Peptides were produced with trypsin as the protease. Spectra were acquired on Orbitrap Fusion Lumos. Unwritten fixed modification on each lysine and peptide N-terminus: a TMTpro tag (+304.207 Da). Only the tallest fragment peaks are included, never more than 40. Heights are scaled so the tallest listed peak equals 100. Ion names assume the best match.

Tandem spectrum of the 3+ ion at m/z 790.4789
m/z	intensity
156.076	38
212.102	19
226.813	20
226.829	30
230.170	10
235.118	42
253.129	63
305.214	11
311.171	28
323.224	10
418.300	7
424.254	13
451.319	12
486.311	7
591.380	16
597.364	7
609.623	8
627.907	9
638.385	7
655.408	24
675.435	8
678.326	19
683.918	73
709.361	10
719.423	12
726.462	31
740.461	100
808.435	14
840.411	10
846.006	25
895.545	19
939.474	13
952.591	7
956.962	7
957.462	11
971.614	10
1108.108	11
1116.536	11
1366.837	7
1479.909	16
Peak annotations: 156.076 (y1), 253.129 (y2), 971.614 (b3), 486.311 (b3++), 591.380 (b5++), 655.408 (b6++), 1366.837 (b7), 683.918 (b7++), 1479.909 (b8), 740.461 (b8++), 846.006 (b10++), 895.545 (b11++), 235.118 (y2-H2O), 212.102 (int. PN), 311.171 (int. PNV), 424.254 (int. IPNV), 638.385 (int. PNVILT), 305.214 (intact tag)
Candidate: FKSPLQGIPNVILTPH
Conf.: 99%
Other contenders: none
Modified residues: only the fixed ones | Elemental formula: C99[13C]14H183N23[15N]4O27 | Theoretical neutral mass: 2368.4128 Da | Error: +0.9 ppm | Backbone bonds with an ion: 9 of 15 | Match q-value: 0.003 | From protein: D-3-phosphoglycerate dehydrogenase (serA, Q6MJ91) | Position in protein: 269-284 | Peptide ends: one end was not made by the enzyme